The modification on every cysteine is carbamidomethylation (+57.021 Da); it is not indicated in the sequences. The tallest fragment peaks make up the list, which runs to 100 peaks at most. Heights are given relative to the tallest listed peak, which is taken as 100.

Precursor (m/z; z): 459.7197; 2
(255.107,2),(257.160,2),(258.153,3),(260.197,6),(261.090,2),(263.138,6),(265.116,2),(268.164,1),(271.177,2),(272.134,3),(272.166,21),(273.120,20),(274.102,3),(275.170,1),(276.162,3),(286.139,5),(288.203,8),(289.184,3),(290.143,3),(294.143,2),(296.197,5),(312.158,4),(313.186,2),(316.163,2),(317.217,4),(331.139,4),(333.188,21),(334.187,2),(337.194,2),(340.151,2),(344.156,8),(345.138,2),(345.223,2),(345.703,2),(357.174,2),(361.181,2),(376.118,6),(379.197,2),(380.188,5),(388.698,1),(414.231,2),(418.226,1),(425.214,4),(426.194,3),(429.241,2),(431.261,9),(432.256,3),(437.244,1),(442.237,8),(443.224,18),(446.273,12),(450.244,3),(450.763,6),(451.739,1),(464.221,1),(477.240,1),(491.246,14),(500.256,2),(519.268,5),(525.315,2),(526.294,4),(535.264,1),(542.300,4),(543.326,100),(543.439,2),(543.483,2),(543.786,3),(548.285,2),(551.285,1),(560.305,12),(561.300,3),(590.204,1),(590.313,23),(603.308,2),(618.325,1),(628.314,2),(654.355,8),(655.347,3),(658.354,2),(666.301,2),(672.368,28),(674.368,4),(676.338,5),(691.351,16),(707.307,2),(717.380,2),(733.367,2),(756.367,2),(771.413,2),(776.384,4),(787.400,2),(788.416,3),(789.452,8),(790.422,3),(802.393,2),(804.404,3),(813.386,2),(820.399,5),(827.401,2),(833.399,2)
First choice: DMEPIGTR 99%
Molecular formula: C37H63N11O14S
Monoisotopic mass: 917.4277 Da
Mass error: -3.1 ppm
Backbone bonds with an ion: 4 of 7
Neutral mass: 917.425 Da
Order not fixed by the main ion series: D1-M2, G6-R8
Fragment assignments:
258.153,y2-H2O
268.164,int PIG
272.166,y5²⁺
316.163,y3-NH3
333.188,y3
376.118,b3
446.273,y4
525.315,y5-H2O
526.294,y5-NH3
543.326,y5
654.355,y6-H2O
655.347,y6-NH3
672.368,y6

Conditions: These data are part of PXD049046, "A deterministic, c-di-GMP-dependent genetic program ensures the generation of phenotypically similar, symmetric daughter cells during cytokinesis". This one is from Myxococcus xanthus. Sample details: material: cells; treatment: biotin 100 µM and cephalexin 35 µg/ml; time: 4 h; medium: 1% CTT liquid medium; extract: streptavidin enrichment of biotinylated proteins, on-bead tryptic digest. The enzyme used for digestion was trypsin. Fragmentation was carried out by HCD, with Orbitrap Exploris 480 as the instrument.